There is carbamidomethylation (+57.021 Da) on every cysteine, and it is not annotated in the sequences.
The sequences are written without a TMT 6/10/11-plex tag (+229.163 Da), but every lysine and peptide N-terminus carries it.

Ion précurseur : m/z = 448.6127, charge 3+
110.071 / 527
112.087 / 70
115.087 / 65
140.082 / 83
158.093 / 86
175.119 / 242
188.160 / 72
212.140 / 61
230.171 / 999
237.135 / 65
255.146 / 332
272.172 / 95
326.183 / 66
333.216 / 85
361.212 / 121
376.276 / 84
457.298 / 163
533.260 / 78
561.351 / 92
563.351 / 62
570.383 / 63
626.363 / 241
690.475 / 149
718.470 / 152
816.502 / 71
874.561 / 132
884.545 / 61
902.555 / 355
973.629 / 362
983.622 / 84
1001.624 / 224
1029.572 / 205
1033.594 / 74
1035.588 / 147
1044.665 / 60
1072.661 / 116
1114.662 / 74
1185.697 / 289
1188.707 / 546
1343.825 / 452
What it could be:
- MKPSVAPR: confident, 99%
Molecular formula: C54[13C]8H108N14[15N]2O14S; Calculated mass: 1342.8161 Da; Error: +0.1 ppm; Explained intensity: 61%; Observed mass: 1342.816 Da; Order not fixed by the main ion series: P3-S4
Annotated peaks:
175.119,y1
272.172,y2
626.363,y6
983.622,y7
361.212,b1
718.470,b2
902.555,b4
1001.624,b5
1072.661,b6
158.093,y1-NH3
255.146,y2-NH3
326.183,y3-NH3
884.545,b4-H2O
333.216,a1
690.475,a2
874.561,a4
973.629,a5
1044.665,a6
1343.825,p
112.087,imm. R-NH3
230.171,tag ion

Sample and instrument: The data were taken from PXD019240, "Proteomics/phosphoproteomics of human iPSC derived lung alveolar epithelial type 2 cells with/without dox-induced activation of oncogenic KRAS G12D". The sample was sourced from Homo sapiens. Sample details: strain: iPSC line with NKX2-1 GFP and SFTPC tdTomato reporters; material: iPSC-derived alveolar epithelial type 2 cells; genotype: doxycycline-inducible KRAS G12D in AAVS1; extract: whole proteome; tmt mix: doxycycline vs vehicle. Proteolysis: trypsin. Acquisition instrument: Q Exactive HF-X. Fragments with a clear isotope pattern were recalculated as singly charged ions.